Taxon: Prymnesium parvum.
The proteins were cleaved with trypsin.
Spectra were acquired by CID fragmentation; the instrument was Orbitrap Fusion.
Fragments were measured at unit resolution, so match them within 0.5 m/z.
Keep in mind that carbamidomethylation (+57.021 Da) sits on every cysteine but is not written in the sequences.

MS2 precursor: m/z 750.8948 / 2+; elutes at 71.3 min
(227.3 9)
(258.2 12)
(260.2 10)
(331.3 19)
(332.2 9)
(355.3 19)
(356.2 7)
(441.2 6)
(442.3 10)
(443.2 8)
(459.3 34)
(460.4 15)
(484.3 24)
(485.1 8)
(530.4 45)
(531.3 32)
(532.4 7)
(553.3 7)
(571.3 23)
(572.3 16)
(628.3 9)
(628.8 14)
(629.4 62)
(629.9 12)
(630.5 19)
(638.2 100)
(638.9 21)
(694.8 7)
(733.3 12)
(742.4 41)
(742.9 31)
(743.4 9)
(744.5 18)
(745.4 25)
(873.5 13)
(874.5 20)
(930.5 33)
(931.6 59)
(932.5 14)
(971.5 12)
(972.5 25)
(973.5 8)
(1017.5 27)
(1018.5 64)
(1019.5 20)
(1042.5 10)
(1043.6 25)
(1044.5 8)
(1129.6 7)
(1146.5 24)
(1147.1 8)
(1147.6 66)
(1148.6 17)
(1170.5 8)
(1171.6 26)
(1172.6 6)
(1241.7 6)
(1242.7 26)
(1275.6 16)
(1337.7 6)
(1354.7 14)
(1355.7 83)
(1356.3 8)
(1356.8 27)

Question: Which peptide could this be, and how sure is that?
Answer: LLQESGEDVAQAIK (99%)

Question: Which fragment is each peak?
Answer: 227.3 (b2) | 260.2 (y2) | 331.3 (y3) | 355.3 (b3) | 441.2 (y4-H2O) | 442.3 (y4-NH3) | 459.3 (y4) | 484.3 (b4) | 485.1 (b4 M+1) | 530.4 (y5) | 553.3 (b5-H2O) | 571.3 (b5) | 628.3 (b6) | 629.4 (y6) | 638.2 (y12²⁺) | 742.4 (parent-H2O²⁺) | 744.5 (y7) | 873.5 (y8) | 930.5 (y9) | 971.5 (b9) | 1017.5 (y10) | 1042.5 (b10) | 1129.6 (y11-NH3) | 1146.5 (y11) | 1170.5 (b11) | 1241.7 (b12) | 1337.7 (b13-NH3) | 1354.7 (b13)

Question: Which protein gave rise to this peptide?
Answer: Cation/H+ exchanger transmembrane domain-containing protein (AB1Y20_016835, A0AB34ID18), residues 654 to 667.

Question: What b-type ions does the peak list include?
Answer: b2, b3, b4, b5, b6, b9, b10, b11, b12 and b13.

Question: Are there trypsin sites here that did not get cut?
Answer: No site was missed.

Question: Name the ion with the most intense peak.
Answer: m/z 638.2 is identified as y12²⁺, representing the last 12 residues (QESGEDVAQAIK), charge 2+.